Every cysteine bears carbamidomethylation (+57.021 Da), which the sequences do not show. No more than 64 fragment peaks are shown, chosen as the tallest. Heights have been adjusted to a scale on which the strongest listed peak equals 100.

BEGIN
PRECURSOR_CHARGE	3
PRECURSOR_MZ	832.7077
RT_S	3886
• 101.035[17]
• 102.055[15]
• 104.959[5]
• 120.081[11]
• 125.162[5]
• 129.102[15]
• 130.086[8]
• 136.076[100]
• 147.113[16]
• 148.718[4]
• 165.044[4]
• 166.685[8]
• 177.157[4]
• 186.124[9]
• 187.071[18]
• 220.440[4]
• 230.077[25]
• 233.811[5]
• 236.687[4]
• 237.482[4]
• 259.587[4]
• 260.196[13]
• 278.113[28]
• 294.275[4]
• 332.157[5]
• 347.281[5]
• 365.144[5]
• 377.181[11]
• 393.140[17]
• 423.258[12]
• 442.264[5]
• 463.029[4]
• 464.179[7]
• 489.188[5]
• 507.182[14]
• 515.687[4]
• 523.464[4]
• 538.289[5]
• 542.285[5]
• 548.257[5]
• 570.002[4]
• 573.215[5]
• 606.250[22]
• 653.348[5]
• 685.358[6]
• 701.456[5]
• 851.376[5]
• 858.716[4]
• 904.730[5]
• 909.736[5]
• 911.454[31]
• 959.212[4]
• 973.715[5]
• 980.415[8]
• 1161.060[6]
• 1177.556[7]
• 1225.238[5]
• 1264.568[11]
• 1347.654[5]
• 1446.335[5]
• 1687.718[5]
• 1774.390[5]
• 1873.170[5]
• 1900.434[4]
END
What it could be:
1) (carb)-GEYNVYSTFQSHEPEFDYLK (prob. 0.99)
Explained intensity: 61%
Interpreted peaks:
ion	m/z
b1	101.035
imm. E	102.055
imm. F	120.081
y1-H2O	129.102
y1-NH3	130.086
imm. Y	136.076
y1	147.113
b2	230.077
y2	260.196
int YN	278.113
a3	365.144
int YNV	377.181
b3	393.140
y3	423.258
b4	507.182
y4	538.289
b5	606.250
y5	685.358
y7	911.454
y9	1177.556

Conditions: The sample analysed here came from Homo sapiens. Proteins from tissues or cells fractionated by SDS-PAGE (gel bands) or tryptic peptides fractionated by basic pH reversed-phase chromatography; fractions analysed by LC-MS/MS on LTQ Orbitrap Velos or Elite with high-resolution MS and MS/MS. Sample conditions: clinical group: histologically normal; time: adult; material: monocytes; extract: basic reversed-phase peptide fractionation; method: basic reversed-phase fractionation, LTQ Orbitrap Velos; fraction: 05. The proteins were cleaved with trypsin. The technique used to fragment the peptides was HCD.